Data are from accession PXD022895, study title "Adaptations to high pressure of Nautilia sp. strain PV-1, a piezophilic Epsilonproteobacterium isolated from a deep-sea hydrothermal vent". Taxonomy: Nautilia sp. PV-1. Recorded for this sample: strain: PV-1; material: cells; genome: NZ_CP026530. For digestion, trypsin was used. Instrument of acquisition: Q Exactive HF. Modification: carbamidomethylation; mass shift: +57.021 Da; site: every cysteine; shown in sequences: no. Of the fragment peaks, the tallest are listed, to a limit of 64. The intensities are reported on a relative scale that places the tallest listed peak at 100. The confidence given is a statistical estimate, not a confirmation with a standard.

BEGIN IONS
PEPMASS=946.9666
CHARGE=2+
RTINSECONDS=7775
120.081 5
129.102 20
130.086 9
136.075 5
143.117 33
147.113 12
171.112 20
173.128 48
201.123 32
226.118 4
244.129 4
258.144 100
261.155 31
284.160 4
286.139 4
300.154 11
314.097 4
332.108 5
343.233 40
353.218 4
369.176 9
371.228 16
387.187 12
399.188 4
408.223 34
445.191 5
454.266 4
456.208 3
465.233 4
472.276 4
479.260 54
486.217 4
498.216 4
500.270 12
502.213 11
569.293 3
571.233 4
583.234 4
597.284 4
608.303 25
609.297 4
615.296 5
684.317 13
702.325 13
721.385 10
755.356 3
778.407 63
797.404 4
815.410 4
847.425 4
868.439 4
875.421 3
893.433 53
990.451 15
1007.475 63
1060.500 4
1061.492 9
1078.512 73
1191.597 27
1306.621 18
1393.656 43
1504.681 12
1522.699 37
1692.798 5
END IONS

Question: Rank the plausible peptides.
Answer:
1. SLGIESDLANN[Deamidated]GLEAFNK	firm, 99%

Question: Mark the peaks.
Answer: immonium F (120.081), y1-H2O (129.102), y1-NH3 (130.086), internal LG-CO (143.117), y1 (147.113), internal LG (171.112), a2 (173.128), b2 (201.123), y2-NH3 (244.129), b3 (258.144), y2 (261.155), internal N[Deamidated]GL (286.139), internal GIE (300.154), internal ESD-H2O (314.097), internal ESD (332.108), a4 (343.233), b4-H2O (353.218), b4 (371.228), internal GIES (387.187), y3 (408.223), internal IESD (445.191), a5 (472.276), y4 (479.260), b5 (500.270), b6-H2O (569.293), y5 (608.303), b7-H2O (684.317), b7 (702.325), y6 (721.385), y7 (778.407), b8-H2O (797.404), b8 (815.410), b9-H2O (868.439), y8-H2O (875.421), y8 (893.433), y9-NH3 (990.451), y9 (1007.475), y10-H2O (1060.500), y10-NH3 (1061.492), y10 (1078.512), y11 (1191.597), y12 (1306.621), y13 (1393.656), y14-H2O (1504.681), y14 (1522.699), y16 (1692.798)

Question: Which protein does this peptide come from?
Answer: Sensory/regulatory protein RpfC (NAMH_1274, B9L5M9, Nautilia profundicola), residues 790 to 807.

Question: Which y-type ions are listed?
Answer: y1, y2, y3, y4, y5, y6, y7, y8, y9, y10, y11, y12, y13, y14 and y16.